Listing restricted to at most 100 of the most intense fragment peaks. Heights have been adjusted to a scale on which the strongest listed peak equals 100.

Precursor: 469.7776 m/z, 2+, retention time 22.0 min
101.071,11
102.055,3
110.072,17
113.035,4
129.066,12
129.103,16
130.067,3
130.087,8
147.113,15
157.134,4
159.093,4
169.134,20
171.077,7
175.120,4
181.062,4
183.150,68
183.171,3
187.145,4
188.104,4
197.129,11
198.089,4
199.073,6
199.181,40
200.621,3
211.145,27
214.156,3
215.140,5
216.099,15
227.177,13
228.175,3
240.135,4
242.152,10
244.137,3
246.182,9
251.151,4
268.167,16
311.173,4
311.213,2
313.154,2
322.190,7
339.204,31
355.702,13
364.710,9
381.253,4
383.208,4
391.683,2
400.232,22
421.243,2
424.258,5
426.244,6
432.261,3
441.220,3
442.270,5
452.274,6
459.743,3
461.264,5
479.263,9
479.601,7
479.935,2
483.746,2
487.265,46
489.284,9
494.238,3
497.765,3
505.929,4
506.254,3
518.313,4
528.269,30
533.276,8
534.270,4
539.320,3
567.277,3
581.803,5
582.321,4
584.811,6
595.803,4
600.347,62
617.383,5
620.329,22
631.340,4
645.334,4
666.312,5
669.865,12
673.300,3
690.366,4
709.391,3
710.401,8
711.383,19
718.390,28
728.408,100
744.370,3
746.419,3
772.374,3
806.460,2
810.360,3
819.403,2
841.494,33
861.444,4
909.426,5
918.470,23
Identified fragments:
y1	175.120
y4	400.232
y4++	200.621
y5	487.265
y5++	244.137
y6	600.347
y7	728.408
y7++	364.710
y8	841.494
b2	211.145
b3	339.204
b5	539.320
y4-NH3	383.208
y7-H2O	710.401
y7-NH3	711.383
y7-H2O++	355.702
b8-H2O	746.419
a2	183.150
a3	311.213
precursor-NH3++	461.264
internal-AG	129.066
internal-LQ-CO	214.156
internal-LQ	242.152
internal-SPAG	313.154
internal-LQLS	442.270
immonium Q	101.071
Proposed sequence: PLQLSPAGR 99%
Modifications: none
Theoretical neutral mass: 937.5345 Da
Precursor error: +6.5 ppm
Explained intensity: 49%
Protein: CRISPR-associated protein, Cmr3 (DEACI_0432, A0A8S0Y4A1)
Residues: 102-110
Species: Acididesulfobacillus acetoxydans
Neutral mass: 937.541 Da
Termini: one end was not made by the enzyme

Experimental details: The biological material was derived from Acididesulfobacillus acetoxydans. The sample: strain: DSM 29876; material: cells; medium: anoxic basal medium with glycerol and yeast extract; time: mid-exponential phase; treatment: nitrate as electron acceptor (20 mM nitrate). The protease here was trypsin. Fragmentation: HCD; instrument: Orbitrap Exploris 480.